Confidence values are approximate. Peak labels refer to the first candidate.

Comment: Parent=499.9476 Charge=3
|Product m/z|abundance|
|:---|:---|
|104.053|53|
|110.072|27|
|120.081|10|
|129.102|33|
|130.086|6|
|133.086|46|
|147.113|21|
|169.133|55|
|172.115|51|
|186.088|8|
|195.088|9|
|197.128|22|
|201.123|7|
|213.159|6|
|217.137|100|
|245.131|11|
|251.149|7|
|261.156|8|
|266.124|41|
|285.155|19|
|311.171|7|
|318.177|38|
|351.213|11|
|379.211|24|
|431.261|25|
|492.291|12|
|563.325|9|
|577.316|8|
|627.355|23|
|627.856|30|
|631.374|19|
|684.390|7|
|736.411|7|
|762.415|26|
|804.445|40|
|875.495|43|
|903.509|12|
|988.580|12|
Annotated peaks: 147.113 y1 +K | 261.156 y2 +N | 318.177 y3 +G | 431.261 y4 +L | 631.374 y6 +SL | 762.415 y7 +M | 875.495 y8 +L | 988.580 y9 +L | 563.325 y10^2 +H | 627.355 y12^2 +AG | 245.131 b2 +MI | 736.411 b7 | 129.102 y1-18 | 130.086 y1-17 | 217.137 a2 | 195.088 int(GH) | 201.123 int(SL) | 251.149 int(HL) | 266.124 int(AGH) | 285.155 int(LGN) | 379.211 int(IAGH) | 104.053 M immonium | 110.072 H immonium | 627.856 y12^2+i
Call: MIAGHLLMSLLGNK [near certain]
Modified residues: none
Molecular formula: C66H116N18O17S2
Mass error: +0.2 ppm
Intensity explained: 67%
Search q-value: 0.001
Protein: ATP synthase subunit a (ATP6, B7S640)
Species: Nezara viridula
Stretches of unproven order: M1-I2, A3-G4, S9-L10

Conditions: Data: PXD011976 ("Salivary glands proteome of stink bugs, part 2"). Material from Nezara viridula was analysed. Salivary glands from four mature females dissected, crushed and sonicated in extraction buffer; reduced, alkylated, cleaned up with a 2D Clean-Up Kit, digested in solution with trypsin; LC-MS/MS on Q Exactive Plus, positive ion mode. The sample: material: salivary glands; sex and stage: mature female; extract: soluble protein extract, trypsin digest. The proteins underwent trypsin digestion. Mass spectrometer used: Q Exactive Plus.